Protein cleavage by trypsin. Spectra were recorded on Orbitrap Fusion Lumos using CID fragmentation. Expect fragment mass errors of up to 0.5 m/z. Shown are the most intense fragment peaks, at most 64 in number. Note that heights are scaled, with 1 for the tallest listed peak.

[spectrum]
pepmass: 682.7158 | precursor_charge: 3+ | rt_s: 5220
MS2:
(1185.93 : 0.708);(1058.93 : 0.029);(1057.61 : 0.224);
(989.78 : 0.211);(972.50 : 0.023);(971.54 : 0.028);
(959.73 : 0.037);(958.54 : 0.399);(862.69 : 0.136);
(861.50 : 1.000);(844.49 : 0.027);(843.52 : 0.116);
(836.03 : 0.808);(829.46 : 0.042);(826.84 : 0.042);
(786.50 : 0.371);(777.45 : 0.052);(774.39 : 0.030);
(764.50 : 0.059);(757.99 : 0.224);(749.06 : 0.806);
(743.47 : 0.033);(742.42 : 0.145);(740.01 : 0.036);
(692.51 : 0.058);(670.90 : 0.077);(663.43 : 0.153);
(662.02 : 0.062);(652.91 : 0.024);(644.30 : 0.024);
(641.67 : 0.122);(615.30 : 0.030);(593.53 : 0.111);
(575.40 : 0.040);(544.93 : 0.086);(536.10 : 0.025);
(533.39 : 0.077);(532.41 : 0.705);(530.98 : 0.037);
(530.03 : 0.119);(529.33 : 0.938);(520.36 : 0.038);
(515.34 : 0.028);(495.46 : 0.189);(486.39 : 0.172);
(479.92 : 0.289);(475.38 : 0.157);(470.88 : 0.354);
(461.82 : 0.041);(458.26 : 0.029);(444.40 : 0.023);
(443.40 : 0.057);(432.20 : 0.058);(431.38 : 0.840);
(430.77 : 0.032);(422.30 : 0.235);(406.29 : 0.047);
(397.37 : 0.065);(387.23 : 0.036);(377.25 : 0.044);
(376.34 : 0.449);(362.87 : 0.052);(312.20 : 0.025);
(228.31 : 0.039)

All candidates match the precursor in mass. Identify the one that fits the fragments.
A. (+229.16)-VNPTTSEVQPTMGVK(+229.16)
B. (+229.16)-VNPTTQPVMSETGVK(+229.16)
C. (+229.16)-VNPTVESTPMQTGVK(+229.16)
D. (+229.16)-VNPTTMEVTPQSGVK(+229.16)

Answer: A
Matched b and y ion counts: 18 for A, 7 for B, 9 for C and 9 for D.

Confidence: high
Peak assignments:
* 376.34 = y1
* 377.25 = y1 M+1
* 431.38 = y6^2
* 443.40 = b2
* 444.40 = b2 M+1
* 470.88 = b7-H2O^2
* 475.38 = y2
* 479.92 = b7^2
* 486.39 = y7-H2O^2
* 495.46 = y7^2
* 515.34 = y3-NH3
* 520.36 = b8-H2O^2
* 529.33 = b8^2
* 532.41 = y3
* 533.39 = y3 M+1
* 544.93 = y8^2
* 593.53 = b9^2
* 641.67 = b10^2
* 652.91 = y10^2
* 663.43 = y4
* 692.51 = b11^2
* 742.42 = b5
* 743.47 = b5 M+1
* 749.06 = b12-H2O^2
* 757.99 = b12^2
* 764.50 = y5
* 777.45 = b13-H2O^2
* 786.50 = b13^2
* 829.46 = b6
* 836.03 = b14^2
* 843.52 = y6-H2O
* 861.50 = y6
* 862.69 = y6 M+1
* 958.54 = b7
* 959.73 = b7 M+1
* 971.54 = y7-H2O
* 989.78 = y7
* 1057.61 = b8